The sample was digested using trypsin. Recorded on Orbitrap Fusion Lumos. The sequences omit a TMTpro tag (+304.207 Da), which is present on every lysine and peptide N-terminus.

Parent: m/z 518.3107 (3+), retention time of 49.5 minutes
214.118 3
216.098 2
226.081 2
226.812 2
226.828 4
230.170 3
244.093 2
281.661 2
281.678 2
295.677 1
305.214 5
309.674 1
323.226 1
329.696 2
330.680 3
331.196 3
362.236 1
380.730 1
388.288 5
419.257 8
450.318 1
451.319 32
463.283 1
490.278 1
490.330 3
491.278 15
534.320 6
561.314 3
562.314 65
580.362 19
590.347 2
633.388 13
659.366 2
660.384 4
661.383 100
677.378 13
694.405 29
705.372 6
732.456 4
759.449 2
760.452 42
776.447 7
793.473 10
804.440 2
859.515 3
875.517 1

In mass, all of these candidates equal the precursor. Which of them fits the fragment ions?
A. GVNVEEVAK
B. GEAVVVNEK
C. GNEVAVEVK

Which one? B, GEAVVVNEK.

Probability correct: 0.99
Ion assignments: y1 at 451.319, y2 at 580.362, y3 at 694.405, y4 at 793.473, b1 at 362.236, b2 at 491.278, b3 at 562.314, b4 at 661.383, b5 at 760.452, b6 at 859.515, y2-H2O^2+ at 281.678, y3-NH3 at 677.378, y4-NH3 at 776.447, y5-NH3 at 875.517, a2 at 463.283, a3 at 534.320, a4 at 633.388, a5 at 732.456, VN internal at 214.118, NE-CO internal at 216.098, NE-H2O internal at 226.081, NE internal at 244.093, whole tag at 305.214